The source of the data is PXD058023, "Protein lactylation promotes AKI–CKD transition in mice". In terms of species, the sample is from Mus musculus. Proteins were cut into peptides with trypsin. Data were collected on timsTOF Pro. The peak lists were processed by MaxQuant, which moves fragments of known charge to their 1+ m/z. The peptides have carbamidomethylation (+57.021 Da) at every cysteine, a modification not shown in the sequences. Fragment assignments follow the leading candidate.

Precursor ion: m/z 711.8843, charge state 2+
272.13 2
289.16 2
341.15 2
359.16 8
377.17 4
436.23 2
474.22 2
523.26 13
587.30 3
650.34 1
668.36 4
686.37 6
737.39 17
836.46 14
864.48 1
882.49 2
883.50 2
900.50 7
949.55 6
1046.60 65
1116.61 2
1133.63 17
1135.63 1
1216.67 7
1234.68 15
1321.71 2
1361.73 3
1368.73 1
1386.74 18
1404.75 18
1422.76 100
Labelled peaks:
289.16 → y2 +NR
436.23 → y3 +F
523.26 → y4 +S
737.39 → y5 +K[+86.0368]
836.46 → y6 +V
949.55 → y7 +I
1046.60 → y8 +P
1133.63 → y9 +S
1234.68 → y10 +T
1321.71 → y11 +S
377.17 → b4
474.22 → b5 +P
587.30 → b6 +I
686.37 → b7 +V
900.50 → b8 +K[+86.0368]
1216.67 → y10-H2O
272.13 → b3-H2O
359.16 → b4-H2O
668.36 → b7-H2O
882.49 → b8-H2O
1422.76 → precursor
Best match: TSTSPIVK[+86.0368]SFNR - fairly confident
Mods: hydroxyisobutyrylation on K8 | Elemental formula: C62H103N17O21 | Calculated mass: 1421.7514 Da | Intensity explained: 86% | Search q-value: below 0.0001 | Observed mass: 1421.754 Da